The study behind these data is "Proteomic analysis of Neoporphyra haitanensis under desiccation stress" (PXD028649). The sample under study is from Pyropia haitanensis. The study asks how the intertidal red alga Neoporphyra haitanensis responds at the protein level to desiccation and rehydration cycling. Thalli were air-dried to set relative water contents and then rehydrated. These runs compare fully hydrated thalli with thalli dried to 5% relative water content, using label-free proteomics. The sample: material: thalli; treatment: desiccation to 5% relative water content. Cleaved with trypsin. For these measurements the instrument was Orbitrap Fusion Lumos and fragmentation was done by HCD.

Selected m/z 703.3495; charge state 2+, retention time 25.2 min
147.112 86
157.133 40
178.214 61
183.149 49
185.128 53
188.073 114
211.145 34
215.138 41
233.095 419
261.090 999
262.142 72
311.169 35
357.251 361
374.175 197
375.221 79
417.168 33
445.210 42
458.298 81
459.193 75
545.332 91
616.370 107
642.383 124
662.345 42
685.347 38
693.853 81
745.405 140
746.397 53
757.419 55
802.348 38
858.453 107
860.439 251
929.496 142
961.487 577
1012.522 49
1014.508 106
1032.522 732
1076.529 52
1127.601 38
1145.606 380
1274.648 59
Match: MEIATDEASTPIK [99%]
Mods: none; Monoisotopic mass: 1404.6806 Da; Backbone bonds with an ion: 11 of 12; Observed mass: 1404.684 Da; Residues whose order the peaks leave open: P11-I12
Interpreted peaks:
147.112	y1
157.133	int IA-CO
183.149	int PI-CO
185.128	int IA
211.145	int PI
233.095	a2
261.090	b2
357.251	y3
374.175	b3
445.210	b4
458.298	y4
545.332	y5
616.370	y6
745.405	y7
860.439	y8
961.487	y9
1014.508	y10-H2O
1032.522	y10
1127.601	y11-H2O
1145.606	y11
1274.648	y12